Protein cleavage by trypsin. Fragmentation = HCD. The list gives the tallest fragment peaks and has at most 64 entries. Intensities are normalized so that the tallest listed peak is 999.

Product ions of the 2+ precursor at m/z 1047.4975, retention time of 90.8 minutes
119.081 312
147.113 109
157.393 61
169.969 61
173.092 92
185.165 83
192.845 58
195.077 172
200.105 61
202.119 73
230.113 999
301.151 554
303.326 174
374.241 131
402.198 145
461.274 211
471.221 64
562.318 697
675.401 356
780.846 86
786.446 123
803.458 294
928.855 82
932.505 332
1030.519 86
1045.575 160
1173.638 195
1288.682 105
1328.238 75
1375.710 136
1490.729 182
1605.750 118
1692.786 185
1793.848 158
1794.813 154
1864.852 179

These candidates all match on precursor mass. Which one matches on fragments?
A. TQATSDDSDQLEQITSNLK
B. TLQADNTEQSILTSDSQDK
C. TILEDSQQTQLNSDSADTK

The answer is A.

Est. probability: 99%
Explained peaks:
- 147.11: y1
- 374.24: y3
- 461.27: y4
- 562.32: y5
- 675.40: y6
- 803.46: y7
- 932.51: y8
- 1045.58: y9
- 1173.64: y10
- 1288.68: y11
- 1375.71: y12
- 1490.73: y13
- 1605.75: y14
- 1692.79: y15
- 1793.85: y16
- 1864.85: y17
- 230.11: b2
- 301.15: b3
- 402.20: b4
- 786.45: y7-17
- 471.22: b5-18
- 202.12: a2
- 173.09: internal-AT